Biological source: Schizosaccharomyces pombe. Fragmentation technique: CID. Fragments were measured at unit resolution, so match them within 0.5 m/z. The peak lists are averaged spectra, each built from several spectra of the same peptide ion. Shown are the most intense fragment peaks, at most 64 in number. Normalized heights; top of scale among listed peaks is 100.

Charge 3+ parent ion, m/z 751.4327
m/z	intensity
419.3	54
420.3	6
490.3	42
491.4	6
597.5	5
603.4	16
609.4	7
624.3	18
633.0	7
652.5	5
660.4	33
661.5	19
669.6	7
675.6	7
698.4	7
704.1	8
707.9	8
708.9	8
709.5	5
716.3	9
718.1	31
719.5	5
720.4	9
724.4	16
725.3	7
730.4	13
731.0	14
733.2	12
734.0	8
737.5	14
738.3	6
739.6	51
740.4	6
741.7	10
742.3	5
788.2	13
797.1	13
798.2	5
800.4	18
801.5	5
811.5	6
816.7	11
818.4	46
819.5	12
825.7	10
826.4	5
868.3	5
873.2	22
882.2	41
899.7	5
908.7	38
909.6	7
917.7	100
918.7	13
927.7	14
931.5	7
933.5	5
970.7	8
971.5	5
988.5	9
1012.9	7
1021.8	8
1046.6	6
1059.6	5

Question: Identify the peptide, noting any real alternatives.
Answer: LPTSPLKPIVM(+15.99)AGLGTGLAPFR, 0.99

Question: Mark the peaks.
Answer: 419.3 y(3), 490.3 y(4), 603.4 y(5), 660.4 y(6), 818.4 y(8), 931.5 y(9), 988.5 y(10), 1059.6 y(11), 927.7 y(18)++, 1021.8 y(20)++, 609.4 b(6), 737.5 b(7), 1046.6 b(10), 597.5 b(11)++, 633.0 b(12)++, 718.1 b(14)++, 797.1 b(16)++, 825.7 b(17)++, 882.2 b(18)++, 917.7 b(19)++, 800.4 y(8)-H2O, 719.5 b(7)-H2O, 720.4 b(7)-NH3, 788.2 b(16)-H2O++, 873.2 b(18)-H2O++, 908.7 b(19)-H2O++, 420.3 y(3) 13C, 491.4 y(4) 13C, 819.5 y(8) 13C

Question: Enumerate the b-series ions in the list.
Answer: b6, b7, b10, b11, b12, b14, b16, b17, b18 and b19.

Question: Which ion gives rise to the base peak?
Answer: The signal at m/z 917.7 corresponds to b(19)++, namely the first 19 residues (LPTSPLKPIVMAGLGTGLA), charge 2+.